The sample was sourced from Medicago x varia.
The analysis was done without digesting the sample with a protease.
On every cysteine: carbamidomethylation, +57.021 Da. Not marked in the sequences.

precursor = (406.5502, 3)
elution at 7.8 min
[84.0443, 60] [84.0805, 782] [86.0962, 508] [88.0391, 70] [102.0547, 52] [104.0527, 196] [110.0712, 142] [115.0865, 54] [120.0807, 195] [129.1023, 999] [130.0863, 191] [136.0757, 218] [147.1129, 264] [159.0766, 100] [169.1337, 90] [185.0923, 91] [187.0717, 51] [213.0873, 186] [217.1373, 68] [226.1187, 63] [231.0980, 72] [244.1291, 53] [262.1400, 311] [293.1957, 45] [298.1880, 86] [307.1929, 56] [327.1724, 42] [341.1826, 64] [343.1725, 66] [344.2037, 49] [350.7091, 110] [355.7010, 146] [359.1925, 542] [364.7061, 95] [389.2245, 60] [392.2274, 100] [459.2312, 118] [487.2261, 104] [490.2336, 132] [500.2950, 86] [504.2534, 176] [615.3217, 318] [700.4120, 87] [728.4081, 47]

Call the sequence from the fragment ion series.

The precursor has m/z 406.5502 and charge 3+, which gives a neutral mass of 1216.629 Da.

y fragments, read from the C-terminus, starting with one water and one proton (19.018):
y1 147.1129: +128.0951 = K
y2 262.1400: +115.0271 = D
y3 359.1925: +97.0525 = P
y4 490.2336: +131.0411 = M
Delta mass, final y ion to intact peptide (MH+): 727.40 = residues not identified by this step

b-ion series, N-terminus onward, starting at 1.007 (a proton):
b? 187.0717: +186.0644 = a gap (could be W, or A + D, or E + G, in either order)
b? 343.1725: +156.1008 = R
b? 487.2261: +144.0536 = a gap (could be G + S, in either order)
b? 615.3217: +128.0956 = K
b? 728.4081: +113.0864 = L/I

Result: <186.0644>R<144.0536>KLMPDK, incomplete where a mass is shown. Read L as L or I.

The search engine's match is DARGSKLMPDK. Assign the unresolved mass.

DA accounts for the 186.0644 gap (calc. 186.064).
GS accounts for the 144.0536 gap (calc. 144.053).
The whole peptide comes to 1216.623 Da, against 1216.629 measured.

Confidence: 90%
Matched peaks: 129.1023 -> y1-H2O, 84.0805 -> K-NH3 immonium, 359.1925 -> y3, 86.0962 -> L/I immonium, 615.3217 -> b6, 262.1400 -> y2, 147.1129 -> y1, 104.0527 -> M immonium, 130.0863 -> y1-NH3, 213.0873 -> internal PD, 355.7010 -> b7-H2O^2, 490.2336 -> y4, 459.2312 -> a5, 487.2261 -> b5, 159.0766 -> a2, 364.7061 -> b7^2, 185.0923 -> internal PD-CO, 700.4120 -> a7, 88.0391 -> a1, 343.1725 -> b3, 341.1826 -> y3-H2O, 244.1291 -> y2-H2O, 187.0717 -> b2, 728.4081 -> b7